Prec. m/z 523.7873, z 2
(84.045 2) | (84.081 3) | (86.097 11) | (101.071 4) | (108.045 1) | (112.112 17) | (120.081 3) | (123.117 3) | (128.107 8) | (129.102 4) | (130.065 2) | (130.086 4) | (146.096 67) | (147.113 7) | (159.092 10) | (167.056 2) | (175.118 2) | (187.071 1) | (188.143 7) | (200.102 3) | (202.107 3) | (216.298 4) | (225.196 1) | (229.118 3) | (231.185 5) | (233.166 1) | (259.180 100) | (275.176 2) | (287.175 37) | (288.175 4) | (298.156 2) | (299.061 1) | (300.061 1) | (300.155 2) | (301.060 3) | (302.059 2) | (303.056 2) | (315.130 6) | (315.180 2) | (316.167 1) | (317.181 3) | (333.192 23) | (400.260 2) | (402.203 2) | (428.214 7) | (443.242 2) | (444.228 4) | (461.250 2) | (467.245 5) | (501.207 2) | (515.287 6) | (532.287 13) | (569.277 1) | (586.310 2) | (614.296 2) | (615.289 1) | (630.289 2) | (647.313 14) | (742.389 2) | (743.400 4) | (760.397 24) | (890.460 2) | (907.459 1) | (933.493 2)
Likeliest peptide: (+26.02)-IFIDAQWK [80%] / something unlisted [20%]
Ions assigned:
(84.045 2) <Q-NH3 immonium> | (84.081 3) <K-NH3 immonium> | (86.097 11) <L/I immonium> | (101.071 4) <Q immonium> | (108.045 1) <unknown> | (112.112 17) <a1> | (120.081 3) <F immonium> | (123.117 3) <unknown> | (128.107 8) <unknown> | (129.102 4) <y1-H2O> | (130.065 2) <unknown> | (130.086 4) <y1-NH3> | (146.096 67) <unknown> | (147.113 7) <y1> | (159.092 10) <W immonium> | (167.056 2) <unknown> | (175.118 2) <unknown> | (187.071 1) <internal DA> | (188.143 7) <unknown> | (200.102 3) <internal AQ> | (202.107 3) <unknown> | (216.298 4) <unknown> | (225.196 1) <unknown> | (229.118 3) <internal ID> | (231.185 5) <unknown> | (233.166 1) <unknown> | (259.180 100) <a2> | (275.176 2) <unknown> | (287.175 37) <b2> | (288.175 4) <unknown> | (298.156 2) <unknown> | (299.061 1) <unknown> | (300.061 1) <unknown> | (300.155 2) <internal IDA> | (301.060 3) <unknown> | (302.059 2) <unknown> | (303.056 2) <unknown> | (315.130 6) <internal DAQ> | (315.180 2) <y2-H2O> | (316.167 1) <y2-NH3> | (317.181 3) <unknown> | (333.192 23) <y2> | (400.260 2) <b3> | (402.203 2) <unknown> | (428.214 7) <internal IDAQ> | (443.242 2) <y3-H2O> | (444.228 4) <y3-NH3> | (461.250 2) <y3> | (467.245 5) <unknown> | (501.207 2) <internal DAQW> | (515.287 6) <b4> | (532.287 13) <y4> | (569.277 1) <unknown> | (586.310 2) <unknown> | (614.296 2) <unknown> | (615.289 1) <unknown> | (630.289 2) <y5-NH3> | (647.313 14) <y5> | (742.389 2) <y6-H2O> | (743.400 4) <unknown> | (760.397 24) <y6> | (890.460 2) <unknown> | (907.459 1) <y7> | (933.493 2) <unknown>

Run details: The sample originates from Mus musculus. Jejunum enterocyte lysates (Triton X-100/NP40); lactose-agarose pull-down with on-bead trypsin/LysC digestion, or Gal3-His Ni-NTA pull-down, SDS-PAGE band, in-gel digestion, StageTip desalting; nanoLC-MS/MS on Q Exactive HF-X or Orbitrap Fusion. Conditions of this sample: strain: C57BL/6; material: jejunum enterocytes. Proteolysis was carried out with trypsin. The experiment used HCD for fragmentation.